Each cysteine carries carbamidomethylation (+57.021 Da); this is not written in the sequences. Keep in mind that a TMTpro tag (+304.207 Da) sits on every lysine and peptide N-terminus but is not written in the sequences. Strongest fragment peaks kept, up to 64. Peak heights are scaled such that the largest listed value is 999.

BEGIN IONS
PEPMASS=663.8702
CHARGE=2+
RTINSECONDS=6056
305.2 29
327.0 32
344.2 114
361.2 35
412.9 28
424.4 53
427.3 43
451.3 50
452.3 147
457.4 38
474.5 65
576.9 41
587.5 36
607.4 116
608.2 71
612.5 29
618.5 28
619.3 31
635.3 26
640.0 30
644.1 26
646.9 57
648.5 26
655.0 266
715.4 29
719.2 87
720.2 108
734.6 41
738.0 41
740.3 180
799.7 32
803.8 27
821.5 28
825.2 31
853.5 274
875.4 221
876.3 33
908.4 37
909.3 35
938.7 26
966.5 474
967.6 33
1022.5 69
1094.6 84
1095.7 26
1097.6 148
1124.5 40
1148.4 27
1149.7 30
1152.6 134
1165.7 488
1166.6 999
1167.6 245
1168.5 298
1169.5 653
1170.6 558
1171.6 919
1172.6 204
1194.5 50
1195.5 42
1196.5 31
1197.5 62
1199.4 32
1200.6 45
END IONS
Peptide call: FCQLLWR
Estimated confidence: 0.90
Modifications: only the fixed ones
Formula: C56[13C]7H96N14[15N]2O13S
Precursor error: +1.5 ppm
Backbone bonds with an ion: 6 of 6
Measured neutral mass: 1325.726 Da
Explained peaks:
966.5	b(5)
853.5	b(4)
655.0	parent-H2O++
875.4	y(6)
740.3	b(3)
452.3	b(1)
1152.6	b(6)
344.2	y(2)-NH3
424.4	a(1)
587.5	y(4)
361.2	y(2)
876.3	y(6) 13C
967.6	b(5) 13C
715.4	y(5)

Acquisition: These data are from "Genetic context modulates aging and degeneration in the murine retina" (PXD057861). The sample material stems from Mus musculus. The sample: material: retina; mixed conditions: nine mouse strains at 4, 12 and 18 months, both sexes, plus pooled carrier channel. Digest: trypsin. Note that the data were acquired on Orbitrap Eclipse with CID fragmentation. MS2 resolution: low (0.5 m/z tolerance).